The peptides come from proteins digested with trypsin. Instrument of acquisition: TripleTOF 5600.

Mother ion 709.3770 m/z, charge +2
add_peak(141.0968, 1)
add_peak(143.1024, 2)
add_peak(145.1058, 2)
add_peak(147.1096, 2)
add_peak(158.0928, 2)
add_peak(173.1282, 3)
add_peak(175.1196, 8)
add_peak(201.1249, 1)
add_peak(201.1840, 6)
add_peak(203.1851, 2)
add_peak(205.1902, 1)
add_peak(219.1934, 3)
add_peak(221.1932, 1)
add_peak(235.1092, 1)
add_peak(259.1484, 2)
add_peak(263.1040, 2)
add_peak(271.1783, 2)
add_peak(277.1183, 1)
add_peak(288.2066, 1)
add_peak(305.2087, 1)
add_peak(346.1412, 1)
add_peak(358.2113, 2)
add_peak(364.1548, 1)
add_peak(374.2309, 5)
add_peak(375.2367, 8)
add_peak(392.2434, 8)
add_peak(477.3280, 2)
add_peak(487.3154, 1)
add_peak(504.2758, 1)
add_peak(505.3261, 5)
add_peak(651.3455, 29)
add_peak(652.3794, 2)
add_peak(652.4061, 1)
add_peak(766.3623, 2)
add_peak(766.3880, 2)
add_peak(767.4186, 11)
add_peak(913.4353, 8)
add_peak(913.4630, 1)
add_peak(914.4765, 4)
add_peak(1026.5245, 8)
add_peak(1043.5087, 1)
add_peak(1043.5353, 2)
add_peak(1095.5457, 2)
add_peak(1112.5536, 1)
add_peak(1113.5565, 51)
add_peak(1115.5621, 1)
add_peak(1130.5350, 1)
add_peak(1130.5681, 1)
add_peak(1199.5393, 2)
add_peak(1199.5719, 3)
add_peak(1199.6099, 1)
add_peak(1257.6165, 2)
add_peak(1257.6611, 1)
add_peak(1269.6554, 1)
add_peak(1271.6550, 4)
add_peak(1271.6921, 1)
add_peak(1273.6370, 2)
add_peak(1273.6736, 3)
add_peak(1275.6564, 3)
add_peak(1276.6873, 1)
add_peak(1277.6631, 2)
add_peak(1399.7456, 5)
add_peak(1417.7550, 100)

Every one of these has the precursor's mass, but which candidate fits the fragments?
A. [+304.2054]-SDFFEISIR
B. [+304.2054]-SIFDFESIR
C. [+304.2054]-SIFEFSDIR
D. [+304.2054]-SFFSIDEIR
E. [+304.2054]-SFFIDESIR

Option: B; peptide: [+304.2054]-SIFDFESIR. Matched b and y ions per candidate: 7 for A, 15 for B, 9 for C, 5 for D and 9 for E.

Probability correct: 99%
Assigned peaks:
* 1417.7550 = precursor
* 651.3455 = y5
* 767.4186 = b4
* 375.2367 = y3
* 913.4353 = y7
* 175.1196 = y1
* 392.2434 = b1
* 1026.5245 = y8
* 505.3261 = b2
* 914.4765 = b5
* 1043.5353 = b6
* 158.0928 = y1-NH3
* 477.3280 = a2
* 358.2113 = y3-NH3
* 766.3623 = y6
* 271.1783 = y2-NH3
* 1112.5536 = b7-H2O
* 288.2066 = y2
* 504.2758 = y4
* 487.3154 = b2-H2O
* 652.4061 = b3
* 1130.5681 = b7